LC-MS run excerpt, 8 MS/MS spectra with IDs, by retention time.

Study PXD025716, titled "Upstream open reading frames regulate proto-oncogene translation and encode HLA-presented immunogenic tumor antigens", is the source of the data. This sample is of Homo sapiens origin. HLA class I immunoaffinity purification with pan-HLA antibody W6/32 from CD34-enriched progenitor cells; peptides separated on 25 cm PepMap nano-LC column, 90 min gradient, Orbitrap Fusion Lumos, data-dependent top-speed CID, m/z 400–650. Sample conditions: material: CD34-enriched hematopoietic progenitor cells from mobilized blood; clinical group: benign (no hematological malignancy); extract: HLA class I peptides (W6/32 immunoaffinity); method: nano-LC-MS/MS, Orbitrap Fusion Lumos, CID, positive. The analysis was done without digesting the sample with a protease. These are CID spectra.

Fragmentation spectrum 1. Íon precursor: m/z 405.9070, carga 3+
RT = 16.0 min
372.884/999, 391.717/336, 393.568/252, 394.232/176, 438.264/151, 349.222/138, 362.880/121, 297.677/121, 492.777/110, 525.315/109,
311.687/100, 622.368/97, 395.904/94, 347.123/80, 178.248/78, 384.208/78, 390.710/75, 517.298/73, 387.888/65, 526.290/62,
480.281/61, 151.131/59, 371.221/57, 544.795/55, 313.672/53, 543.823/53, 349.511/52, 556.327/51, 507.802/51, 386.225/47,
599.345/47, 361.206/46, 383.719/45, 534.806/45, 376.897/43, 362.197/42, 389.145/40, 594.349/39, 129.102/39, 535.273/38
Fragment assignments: 525.315 [y5], 622.368 [y6], 311.687 [y6(2+)], 438.264 [y8(2+)], 376.897 [y10(3+)], 594.349 [b5], 297.677 [b5(2+)], 507.802 [y9-NH3(2+)], 556.327 [y10-NH3(2+)], 492.777 [b9-NH3(2+)]
Top candidate: SPRPRPPGRPV (90%)
Mods: none
Elemental formula: C53H90N20O13
Theoretical neutral mass: 1214.6996 Da
Backbone bonds with an ion: 4 of 10
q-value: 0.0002
Protein match: Dual specificity mitogen-activated protein kinase kinase 2 (MAP2K2, P36507)
Measured neutral mass: 1214.699 Da
Residues the ladder does not order: P2-R3, P4-R5, P7-V11

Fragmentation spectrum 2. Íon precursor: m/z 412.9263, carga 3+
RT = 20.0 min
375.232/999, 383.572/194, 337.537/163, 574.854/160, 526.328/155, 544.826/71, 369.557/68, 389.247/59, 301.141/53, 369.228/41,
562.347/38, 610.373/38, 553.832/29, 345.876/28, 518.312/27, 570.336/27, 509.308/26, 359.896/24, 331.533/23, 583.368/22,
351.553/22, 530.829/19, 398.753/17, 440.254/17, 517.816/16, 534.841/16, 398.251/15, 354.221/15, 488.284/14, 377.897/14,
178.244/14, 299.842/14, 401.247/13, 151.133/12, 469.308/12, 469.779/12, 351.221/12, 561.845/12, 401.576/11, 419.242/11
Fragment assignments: 534.841 [y8(2+)], 583.368 [y9(2+)], 389.247 [y9(3+)], 440.254 [b7(2+)], 469.308 [y7-NH3(2+)], 526.328 [y8-NH3(2+)], 574.854 [y9-NH3(2+)], 488.284 [b8-NH3(2+)], 544.826 [b9-NH3(2+)]
Top candidate: APNQRRRLLL (90%)
Mods: none
Elemental formula: C53H97N21O13
Theoretical neutral mass: 1235.7575 Da
Backbone bonds with an ion: 3 of 9
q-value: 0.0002
Protein match: tRNA (34-2'-O)-methyltransferase regulator WDR6 (WDR6, Q9NNW5)
Measured neutral mass: 1235.757 Da
Residues the ladder does not order: N3-R7

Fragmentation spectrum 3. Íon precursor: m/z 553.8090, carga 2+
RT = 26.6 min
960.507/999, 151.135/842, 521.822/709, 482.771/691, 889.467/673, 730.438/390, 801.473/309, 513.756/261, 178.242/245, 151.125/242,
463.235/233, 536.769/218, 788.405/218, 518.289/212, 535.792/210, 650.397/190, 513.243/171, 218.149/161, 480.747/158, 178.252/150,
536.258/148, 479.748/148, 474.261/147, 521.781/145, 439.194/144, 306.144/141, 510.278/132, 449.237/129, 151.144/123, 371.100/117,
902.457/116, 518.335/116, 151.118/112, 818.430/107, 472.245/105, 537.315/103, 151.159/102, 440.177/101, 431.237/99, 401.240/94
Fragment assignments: 218.149 [y2], 730.438 [y6], 801.473 [y7], 401.240 [y7(2+)], 482.771 [y8(2+)], 518.289 [y9(2+)], 306.144 [b3], 889.467 [b8], 960.507 [b9], 474.261 [y8-NH3(2+)], 472.245 [b9-NH3(2+)]
Top candidate: AAYAARWVAK (99%)
Mods: none
Elemental formula: C52H79N15O12
Theoretical neutral mass: 1105.6033 Da
Backbone bonds with an ion: 6 of 9
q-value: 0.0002
Measured neutral mass: 1105.603 Da
Residues the ladder does not order: A5-V8

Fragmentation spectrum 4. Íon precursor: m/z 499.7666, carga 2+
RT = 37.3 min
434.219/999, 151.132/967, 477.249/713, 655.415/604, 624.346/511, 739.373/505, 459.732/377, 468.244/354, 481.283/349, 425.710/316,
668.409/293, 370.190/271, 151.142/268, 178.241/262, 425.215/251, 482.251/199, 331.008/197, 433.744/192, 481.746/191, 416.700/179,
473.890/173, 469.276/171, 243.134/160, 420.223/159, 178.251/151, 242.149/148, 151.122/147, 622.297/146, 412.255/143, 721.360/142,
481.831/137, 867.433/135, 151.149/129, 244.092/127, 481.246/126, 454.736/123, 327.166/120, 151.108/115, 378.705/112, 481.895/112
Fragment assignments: 624.346 [b6], 739.373 [b7], 370.190 [b7(2+)], 867.433 [b8], 434.219 [b8(2+)], 242.149 [y2-H2O], 243.134 [y2-NH3], 721.360 [b7-H2O], 425.215 [b8-H2O(2+)], 425.710 [b8-NH3(2+)]
Top candidate: GPREALDQL (90%)
Mods: none
Elemental formula: C42H71N13O15
Theoretical neutral mass: 997.5193 Da
Backbone bonds with an ion: 3 of 8
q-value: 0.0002
Protein match: Neurotrophin receptor-interacting factor homolog (ZNF274, Q96GC6)
Measured neutral mass: 997.519 Da
Residues the ladder does not order: G1-L6

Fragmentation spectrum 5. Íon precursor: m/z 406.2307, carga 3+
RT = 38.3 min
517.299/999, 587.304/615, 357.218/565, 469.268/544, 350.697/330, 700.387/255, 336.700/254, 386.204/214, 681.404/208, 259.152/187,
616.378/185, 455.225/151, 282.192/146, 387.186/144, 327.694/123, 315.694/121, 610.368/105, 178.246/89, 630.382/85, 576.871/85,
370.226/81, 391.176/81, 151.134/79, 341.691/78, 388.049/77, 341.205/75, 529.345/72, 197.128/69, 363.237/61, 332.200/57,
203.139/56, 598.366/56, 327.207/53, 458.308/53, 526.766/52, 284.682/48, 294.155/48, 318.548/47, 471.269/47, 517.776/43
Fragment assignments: 517.299 [y4], 259.152 [y4(2+)], 630.382 [y5], 315.694 [y5(2+)], 587.304 [b5], 294.155 [b5(2+)], 700.387 [b6], 350.697 [b6(2+)], 471.269 [b8(2+)], 386.204 [y3-H2O], 387.186 [y3-NH3], 341.691 [b6-H2O(2+)]
Top candidate: KTLDEILQEK (90%)
Mods: none
Elemental formula: C53H93N13O19
Theoretical neutral mass: 1215.6711 Da
Backbone bonds with an ion: 3 of 9
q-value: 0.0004
Measured neutral mass: 1215.670 Da
Residues the ladder does not order: K1-E5, L7-Q8, E9-K10

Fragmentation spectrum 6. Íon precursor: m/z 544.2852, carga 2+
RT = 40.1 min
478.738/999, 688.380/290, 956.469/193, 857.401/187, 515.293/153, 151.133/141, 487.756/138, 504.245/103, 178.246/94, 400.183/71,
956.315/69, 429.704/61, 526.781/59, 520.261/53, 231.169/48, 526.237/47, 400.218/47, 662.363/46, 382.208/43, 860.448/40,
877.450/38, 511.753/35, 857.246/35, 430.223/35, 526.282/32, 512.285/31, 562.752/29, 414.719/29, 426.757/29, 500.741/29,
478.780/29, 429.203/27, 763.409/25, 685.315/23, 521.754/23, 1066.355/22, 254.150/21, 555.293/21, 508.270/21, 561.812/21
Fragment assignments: 231.169 [y2], 400.183 [b4], 685.315 [b7], 857.401 [b9], 956.469 [b10]
Top candidate: SPSQPTSTAVL (90%)
Mods: none
Elemental formula: C46H78N12O18
Theoretical neutral mass: 1086.5557 Da
Backbone bonds with an ion: 4 of 10
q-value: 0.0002
Protein match: NACHT, LRR and PYD domains-containing protein 1 (NLRP1, Q9C000)
Measured neutral mass: 1086.556 Da
Residues the ladder does not order: S1-Q4, P5-S7, T8-A9

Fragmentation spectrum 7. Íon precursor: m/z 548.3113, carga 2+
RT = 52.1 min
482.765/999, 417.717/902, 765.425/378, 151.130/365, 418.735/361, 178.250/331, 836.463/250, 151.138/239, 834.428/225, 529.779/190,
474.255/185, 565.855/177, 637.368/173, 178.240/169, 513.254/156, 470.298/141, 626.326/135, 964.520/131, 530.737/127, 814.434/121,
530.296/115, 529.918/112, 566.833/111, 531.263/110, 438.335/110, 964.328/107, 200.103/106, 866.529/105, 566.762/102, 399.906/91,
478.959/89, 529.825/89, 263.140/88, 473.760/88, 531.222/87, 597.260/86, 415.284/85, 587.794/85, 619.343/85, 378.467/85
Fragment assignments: 814.434 [y7], 637.368 [b6], 765.425 [b7], 836.463 [b8], 964.520 [b9]
Top candidate: APLQQVQAQL (90%)
Mods: none
Elemental formula: C48H82N14O15
Theoretical neutral mass: 1094.6084 Da
Backbone bonds with an ion: 5 of 9
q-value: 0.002
Protein match: X-box-binding protein 1 (XBP1, P17861)
Measured neutral mass: 1094.608 Da
Residues the ladder does not order: A1-L3, Q4-V6

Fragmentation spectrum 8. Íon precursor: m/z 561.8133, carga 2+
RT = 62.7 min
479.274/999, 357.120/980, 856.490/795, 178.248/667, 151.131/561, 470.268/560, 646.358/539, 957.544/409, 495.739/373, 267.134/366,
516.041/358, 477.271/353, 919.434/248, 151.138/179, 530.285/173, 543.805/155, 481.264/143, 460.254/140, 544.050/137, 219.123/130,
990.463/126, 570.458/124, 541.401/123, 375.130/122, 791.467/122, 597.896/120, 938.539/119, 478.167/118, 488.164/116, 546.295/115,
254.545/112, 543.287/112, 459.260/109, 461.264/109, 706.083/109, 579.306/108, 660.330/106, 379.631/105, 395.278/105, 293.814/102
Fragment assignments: 267.134 [y2], 477.271 [y4], 791.467 [y7], 938.539 [y8], 460.254 [b4], 646.358 [b6], 856.490 [b8], 957.544 [b9], 479.274 [b9(2+)], 459.260 [y4-H2O], 546.295 [y5-H2O], 461.264 [y8-NH3(2+)], 470.268 [b9-H2O(2+)]
Top candidate: SPFKVSPLTF (99%)
Mods: none
Elemental formula: C55H83N11O14
Theoretical neutral mass: 1121.6121 Da
Backbone bonds with an ion: 6 of 9
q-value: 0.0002
Protein match: Caveolae-associated protein 2 (CAVIN2, O95810)
Measured neutral mass: 1121.612 Da
Residues the ladder does not order: S1-P2, V5-S6, P7-L8